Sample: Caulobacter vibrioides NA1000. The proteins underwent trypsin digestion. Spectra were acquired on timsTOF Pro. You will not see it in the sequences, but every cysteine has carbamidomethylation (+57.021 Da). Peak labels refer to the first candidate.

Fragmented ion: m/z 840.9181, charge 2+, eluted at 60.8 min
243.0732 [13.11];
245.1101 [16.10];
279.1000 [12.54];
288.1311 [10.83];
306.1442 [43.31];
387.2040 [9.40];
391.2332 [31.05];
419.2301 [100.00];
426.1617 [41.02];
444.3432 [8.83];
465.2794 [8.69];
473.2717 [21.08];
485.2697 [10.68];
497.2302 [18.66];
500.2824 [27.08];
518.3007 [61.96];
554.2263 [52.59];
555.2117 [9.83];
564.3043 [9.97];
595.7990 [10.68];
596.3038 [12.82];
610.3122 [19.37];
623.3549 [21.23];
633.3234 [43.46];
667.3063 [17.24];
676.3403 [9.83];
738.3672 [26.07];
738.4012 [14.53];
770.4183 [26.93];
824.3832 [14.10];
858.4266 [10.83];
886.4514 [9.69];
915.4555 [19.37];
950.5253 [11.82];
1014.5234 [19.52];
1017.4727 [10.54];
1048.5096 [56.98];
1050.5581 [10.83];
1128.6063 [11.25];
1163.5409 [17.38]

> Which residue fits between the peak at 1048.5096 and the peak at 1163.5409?
The difference is 115.0313, which corresponds to aspartate (D), residue mass 115.0269.

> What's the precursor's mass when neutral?
Applying (m/z − 1.00728) × 2 yields 1679.822 Da.

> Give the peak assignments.
279.1000,y2
288.1311,b3-H2O
306.1442,b3
391.2332,a4
419.2301,b4
500.2824,b5-H2O
518.3007,b5
554.2263,y4
633.3234,b6
667.3063,y5
858.4266,b8
915.4555,b9
1014.5234,b10
1048.5096,y9
1163.5409,y10

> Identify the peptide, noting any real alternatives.
GTFLVDPQGVIQFME - firm